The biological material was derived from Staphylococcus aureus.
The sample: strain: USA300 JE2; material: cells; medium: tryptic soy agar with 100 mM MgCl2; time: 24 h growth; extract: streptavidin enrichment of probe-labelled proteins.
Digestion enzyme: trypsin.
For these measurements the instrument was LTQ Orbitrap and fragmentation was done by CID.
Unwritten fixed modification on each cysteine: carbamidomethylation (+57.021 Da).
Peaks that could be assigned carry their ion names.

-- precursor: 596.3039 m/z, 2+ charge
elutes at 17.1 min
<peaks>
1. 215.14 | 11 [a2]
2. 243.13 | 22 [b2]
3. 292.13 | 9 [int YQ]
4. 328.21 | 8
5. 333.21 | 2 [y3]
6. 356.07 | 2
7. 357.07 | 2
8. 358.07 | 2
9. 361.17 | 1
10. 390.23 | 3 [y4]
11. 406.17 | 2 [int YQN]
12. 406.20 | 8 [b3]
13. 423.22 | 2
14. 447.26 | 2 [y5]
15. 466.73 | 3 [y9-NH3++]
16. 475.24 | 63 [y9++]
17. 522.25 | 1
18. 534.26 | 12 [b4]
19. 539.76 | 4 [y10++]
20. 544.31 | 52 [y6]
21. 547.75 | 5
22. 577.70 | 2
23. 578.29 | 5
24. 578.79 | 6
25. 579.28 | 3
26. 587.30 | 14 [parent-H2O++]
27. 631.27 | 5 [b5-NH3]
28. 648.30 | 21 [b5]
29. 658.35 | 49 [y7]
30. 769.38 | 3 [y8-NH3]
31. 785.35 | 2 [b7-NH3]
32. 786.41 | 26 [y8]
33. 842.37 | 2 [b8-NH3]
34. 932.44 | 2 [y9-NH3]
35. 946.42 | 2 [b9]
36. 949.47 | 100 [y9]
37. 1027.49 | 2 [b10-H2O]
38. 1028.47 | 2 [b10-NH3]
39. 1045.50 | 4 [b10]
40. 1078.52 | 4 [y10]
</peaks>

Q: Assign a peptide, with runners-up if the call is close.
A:
- LEYQNPGGSVK (0.99)

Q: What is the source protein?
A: Cysteine synthase (cysK, P63870), residues 36 to 46.

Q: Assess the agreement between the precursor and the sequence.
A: From the calculated m/z, 596.3039, an error of +0.1 ppm follows.

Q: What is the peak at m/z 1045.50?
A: m/z 1045.50 = b10; the first 10 residues (LEYQNPGGSV), charge 1+.